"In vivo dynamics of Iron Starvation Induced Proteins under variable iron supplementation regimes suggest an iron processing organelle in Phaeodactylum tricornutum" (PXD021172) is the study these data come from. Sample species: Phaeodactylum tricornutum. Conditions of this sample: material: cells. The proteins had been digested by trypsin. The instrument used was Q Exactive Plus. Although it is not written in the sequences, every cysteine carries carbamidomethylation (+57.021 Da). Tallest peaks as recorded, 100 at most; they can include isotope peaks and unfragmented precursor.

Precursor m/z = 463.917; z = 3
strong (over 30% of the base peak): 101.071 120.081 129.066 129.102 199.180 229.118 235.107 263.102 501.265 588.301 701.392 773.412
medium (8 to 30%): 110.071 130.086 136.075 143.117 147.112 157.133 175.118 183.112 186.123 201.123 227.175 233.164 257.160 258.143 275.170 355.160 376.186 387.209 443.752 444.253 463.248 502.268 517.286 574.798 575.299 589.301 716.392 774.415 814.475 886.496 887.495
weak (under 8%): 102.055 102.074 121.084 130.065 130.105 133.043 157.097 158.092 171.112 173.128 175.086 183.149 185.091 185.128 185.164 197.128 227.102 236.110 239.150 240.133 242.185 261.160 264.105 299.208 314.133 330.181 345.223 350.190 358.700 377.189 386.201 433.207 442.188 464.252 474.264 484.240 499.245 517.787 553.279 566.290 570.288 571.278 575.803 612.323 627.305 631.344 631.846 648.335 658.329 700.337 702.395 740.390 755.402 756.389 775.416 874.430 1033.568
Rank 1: GAIDFLGKSPEQK
ID confidence: very strong, 99%
Elemental formula: C62H100N16O20
Theoretical neutral mass: 1388.7300 Da
Intensity explained: 78%
Stretches of unproven order: G1-A2, P10-E11
Annotated peaks: 101.071 is a2; 120.081 is imm. F; 129.102 is y1-H2O; 773.412 is y7; 235.107 is DF-CO internal; 588.301 is y5; 501.265 is y4; 263.102 is DF internal; 129.066 is b2; 229.118 is ID internal; 147.112 is y1; 258.143 is y2-NH3; 376.186 is IDF internal; 233.164 is FL-CO internal; 157.133 is AI-CO internal; 574.798 is y10 2+; 443.752 is y8 2+; 186.123 is GK internal; 774.415 is y7 isotope; 886.496 is y8; 201.123 is ID-CO internal; 130.086 is y1-NH3; 517.286 is y9 2+; 275.170 is y2; 257.160 is y2-H2O; 143.117 is LG-CO internal; 575.299 is y10 2+ isotope; 589.301 is y5 isotope; 387.209 is y7 2+; 716.392 is y6; 887.495 is y8 isotope; 502.268 is y4 isotope; 355.160 is PEQ internal; 444.253 is y8 2+ isotope; 570.288 is y5-H2O; 517.787 is y9 2+ isotope; 484.240 is y4-NH3; 756.389 is y7-NH3; 227.102 is PE internal; 236.110 is DF-CO internal isotope; 102.055 is imm. E; 1033.568 is y9; 261.160 is FL internal; 631.344 is y11 2+; 755.402 is y7-H2O; 433.207 is DFLG internal; 299.208 is LGK internal; 121.084 is imm. F isotope; 350.190 is y6-NH3 2+; 386.201 is y3-H2O; 185.128 is AI internal; 171.112 is LG internal; 185.091 is SP internal; 631.846 is y11 2+ isotope; 130.105 is y1-H2O isotope; 264.105 is DF internal isotope; 102.074 is a2 isotope; 314.133 is SPE internal; 575.803 is y10 2+ 2nd isotope; 157.097 is SP-CO internal; 775.416 is y7 2nd isotope; 566.290 is y10-NH3 2+; 358.700 is y6 2+; 377.189 is IDF internal isotope